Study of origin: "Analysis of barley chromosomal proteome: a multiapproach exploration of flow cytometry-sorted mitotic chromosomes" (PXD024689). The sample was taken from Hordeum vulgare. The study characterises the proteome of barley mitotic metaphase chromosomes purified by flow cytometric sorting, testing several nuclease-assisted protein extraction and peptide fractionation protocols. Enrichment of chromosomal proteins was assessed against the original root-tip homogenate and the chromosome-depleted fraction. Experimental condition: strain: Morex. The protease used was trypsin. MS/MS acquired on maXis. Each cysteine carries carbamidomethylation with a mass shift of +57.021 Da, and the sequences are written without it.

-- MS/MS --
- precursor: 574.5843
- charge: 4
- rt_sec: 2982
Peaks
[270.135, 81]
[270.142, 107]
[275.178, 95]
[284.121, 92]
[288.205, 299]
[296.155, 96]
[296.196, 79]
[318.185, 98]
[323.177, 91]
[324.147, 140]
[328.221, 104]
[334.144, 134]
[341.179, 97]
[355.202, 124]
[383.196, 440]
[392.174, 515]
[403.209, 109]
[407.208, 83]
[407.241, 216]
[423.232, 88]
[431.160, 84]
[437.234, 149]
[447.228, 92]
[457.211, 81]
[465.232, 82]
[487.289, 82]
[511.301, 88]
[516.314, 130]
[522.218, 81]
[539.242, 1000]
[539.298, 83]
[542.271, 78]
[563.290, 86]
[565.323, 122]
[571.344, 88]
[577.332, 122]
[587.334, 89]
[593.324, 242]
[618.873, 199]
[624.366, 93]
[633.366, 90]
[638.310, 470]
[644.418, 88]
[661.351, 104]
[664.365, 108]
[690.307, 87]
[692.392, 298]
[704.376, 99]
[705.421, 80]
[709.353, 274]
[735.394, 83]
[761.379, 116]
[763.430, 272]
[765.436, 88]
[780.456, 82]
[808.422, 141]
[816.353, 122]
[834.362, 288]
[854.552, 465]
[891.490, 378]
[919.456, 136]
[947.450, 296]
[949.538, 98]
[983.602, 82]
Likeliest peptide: GVLHWVAQPAPGVEPLKVEIR (high)
Formula: C107H171N29O27 | Precursor mass error: +7.9 ppm | Matched intensity: 31% | Bond coverage: 11 of 20 | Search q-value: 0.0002 | Source protein: glutamine--tRNA ligase (LOC123442928, A0A8I6X522) | Stretches of unproven order: G1-H4, P9-A10, P11-V13, P15-L16, V18-E19, I20-R21
Labelled peaks: 288.205 = y2; 383.196 = internal PGVE; 407.241 = b4; 437.234 = internal LHW; 516.314 = y4; 593.324 = b5; 618.873 = y11++; 644.418 = y5; 692.392 = b6; 763.430 = b7; 854.552 = y7; 891.490 = b8; 983.602 = y8